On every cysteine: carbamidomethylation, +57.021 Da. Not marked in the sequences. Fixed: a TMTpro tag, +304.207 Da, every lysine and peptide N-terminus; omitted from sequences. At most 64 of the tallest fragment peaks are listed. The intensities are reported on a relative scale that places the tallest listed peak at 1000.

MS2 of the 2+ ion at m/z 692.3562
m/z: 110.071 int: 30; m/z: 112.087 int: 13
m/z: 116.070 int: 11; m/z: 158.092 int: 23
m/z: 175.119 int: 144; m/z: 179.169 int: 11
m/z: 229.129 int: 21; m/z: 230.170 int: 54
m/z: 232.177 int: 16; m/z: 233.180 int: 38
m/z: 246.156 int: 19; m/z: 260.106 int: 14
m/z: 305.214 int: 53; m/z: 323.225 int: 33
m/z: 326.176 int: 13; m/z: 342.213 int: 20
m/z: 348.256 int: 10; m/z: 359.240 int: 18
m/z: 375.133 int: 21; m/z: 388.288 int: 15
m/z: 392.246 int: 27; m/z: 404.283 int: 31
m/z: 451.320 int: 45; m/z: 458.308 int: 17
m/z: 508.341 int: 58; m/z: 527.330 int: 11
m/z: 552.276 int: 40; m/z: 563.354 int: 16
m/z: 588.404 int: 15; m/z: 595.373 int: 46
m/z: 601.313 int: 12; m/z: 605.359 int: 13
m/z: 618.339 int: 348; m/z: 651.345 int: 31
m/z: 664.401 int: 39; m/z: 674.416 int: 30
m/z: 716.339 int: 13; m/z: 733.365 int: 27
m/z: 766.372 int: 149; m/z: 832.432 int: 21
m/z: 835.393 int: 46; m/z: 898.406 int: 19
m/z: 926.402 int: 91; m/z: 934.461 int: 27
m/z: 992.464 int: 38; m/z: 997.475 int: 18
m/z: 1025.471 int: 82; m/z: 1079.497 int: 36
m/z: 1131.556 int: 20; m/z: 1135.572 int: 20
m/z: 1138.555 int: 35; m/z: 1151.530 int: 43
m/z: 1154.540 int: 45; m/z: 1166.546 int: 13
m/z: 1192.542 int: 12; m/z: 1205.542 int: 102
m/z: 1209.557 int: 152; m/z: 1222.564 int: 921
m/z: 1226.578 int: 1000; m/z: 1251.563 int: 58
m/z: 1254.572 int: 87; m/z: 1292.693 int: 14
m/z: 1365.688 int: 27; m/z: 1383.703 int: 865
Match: SCVDCVLAR - 99%
Calculated monoisotopic mass: 1382.6971 Da
Cleavages seen: 8 of 8
Precursor neutral mass: 1382.698 Da
Fragment ions: imm(R-17) (112.087) | y1-17 (158.092) | y1 (175.119) | y2-17 (229.129) | y2 (246.156) | whole tag (305.214) | y3-17 (342.213) | y3 (359.240) | int(CVD) (375.133) | b1 (392.246) | y4 (458.308) | b2 (552.276) | y5-17 (601.313) | y5 (618.339) | b3 (651.345) | y6-17 (716.339) | y6 (733.365) | b4 (766.372) | y7 (832.432) | a5 (898.406) | b5 (926.402) | y8 (992.464) | a6 (997.475) | b6 (1025.471) | b7 (1138.555) | parent (1383.703)

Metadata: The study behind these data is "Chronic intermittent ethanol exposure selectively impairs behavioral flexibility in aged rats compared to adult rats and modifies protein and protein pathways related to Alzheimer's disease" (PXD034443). Species: Rattus norvegicus. The sample: material: hippocampus; time: aged (70 weeks old at start); tmt mix: ethanol gavage and water gavage rats; fraction: 22. The peptides result from digestion with trypsin. Recorded on Q Exactive HF.